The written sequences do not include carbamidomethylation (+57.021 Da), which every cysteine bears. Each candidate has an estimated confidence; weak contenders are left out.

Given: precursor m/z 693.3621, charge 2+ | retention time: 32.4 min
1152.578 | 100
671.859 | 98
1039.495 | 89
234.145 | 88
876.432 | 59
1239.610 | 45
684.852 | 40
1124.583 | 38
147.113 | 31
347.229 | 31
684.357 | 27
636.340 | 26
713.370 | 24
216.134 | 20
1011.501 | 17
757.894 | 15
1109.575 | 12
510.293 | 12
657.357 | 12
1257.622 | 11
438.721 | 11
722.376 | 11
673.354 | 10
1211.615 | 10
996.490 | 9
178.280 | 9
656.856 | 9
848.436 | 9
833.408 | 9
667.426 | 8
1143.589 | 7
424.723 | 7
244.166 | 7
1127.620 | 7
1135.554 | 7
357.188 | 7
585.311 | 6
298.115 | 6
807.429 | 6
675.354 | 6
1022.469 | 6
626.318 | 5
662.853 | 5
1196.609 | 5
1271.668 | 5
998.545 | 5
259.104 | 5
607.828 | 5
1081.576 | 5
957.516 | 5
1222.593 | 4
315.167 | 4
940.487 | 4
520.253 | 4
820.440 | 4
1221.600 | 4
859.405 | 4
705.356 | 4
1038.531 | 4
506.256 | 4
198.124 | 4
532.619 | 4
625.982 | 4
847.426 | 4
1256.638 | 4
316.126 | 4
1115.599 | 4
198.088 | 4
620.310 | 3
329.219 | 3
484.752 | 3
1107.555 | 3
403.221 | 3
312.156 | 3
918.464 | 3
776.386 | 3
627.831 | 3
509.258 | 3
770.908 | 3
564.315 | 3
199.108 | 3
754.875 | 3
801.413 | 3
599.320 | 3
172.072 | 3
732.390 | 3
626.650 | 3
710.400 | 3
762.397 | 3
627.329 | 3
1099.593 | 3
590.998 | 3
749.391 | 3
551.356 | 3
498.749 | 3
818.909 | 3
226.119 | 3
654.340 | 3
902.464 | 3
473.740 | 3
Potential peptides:
1) [Carbamyl]-AGSGLRQYYLSK (strong, 85%)
Error: -0.2 ppm | Matched intensity: 68% | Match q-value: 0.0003 | Precursor neutral mass: 1384.710 Da | Order not fixed by the main ion series: none
Identified fragments: 1152.578 -> b(10), 1039.495 -> b(9), 234.145 -> y(2), 876.432 -> b(8), 1239.610 -> b(11), 684.852 -> p-NH3++, 1124.583 -> a(10), 147.113 -> y(1), 347.229 -> y(3), 684.357 -> p-H2O++, 636.340 -> y(11)++, 713.370 -> b(7), 216.134 -> y(2)-H2O, 1011.501 -> a(9), 510.293 -> y(4), 438.721 -> b(8)++, 673.354 -> y(5), 1211.615 -> a(11), 848.436 -> a(8), 1127.620 -> y(9), 1135.554 -> b(10)-NH3, 357.188 -> b(7)++, 585.311 -> b(6), 298.115 -> b(4)-H2O, 1022.469 -> b(9)-NH3, 1271.668 -> y(11), 259.104 -> b(3), 607.828 -> y(10)++, 957.516 -> y(7), 1222.593 -> b(11)-NH3, 315.167 -> internal-GSGL, 940.487 -> y(7)-NH3, 520.253 -> b(9)++, 1221.600 -> b(11)-H2O, 859.405 -> b(8)-NH3, 316.126 -> b(4), 620.310 -> b(11)++, 329.219 -> y(3)-H2O, 627.831 -> y(11)-NH3++, 564.315 -> y(9)++, 801.413 -> y(6), 599.320 -> y(10)-NH3++, 172.072 -> b(2), 627.329 -> y(11)-H2O++

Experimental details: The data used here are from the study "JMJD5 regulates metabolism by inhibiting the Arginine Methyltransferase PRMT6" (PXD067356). Organisms in this study: Homo sapiens and Mus musculus. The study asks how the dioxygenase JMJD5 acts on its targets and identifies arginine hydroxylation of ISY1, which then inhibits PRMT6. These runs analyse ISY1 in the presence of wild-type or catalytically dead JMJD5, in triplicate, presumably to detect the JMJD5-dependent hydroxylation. Sample conditions: genotype: JMJD5 wild type. Peptides were produced with trypsin as the protease. Fragmentation: HCD; instrument: Orbitrap Fusion Lumos.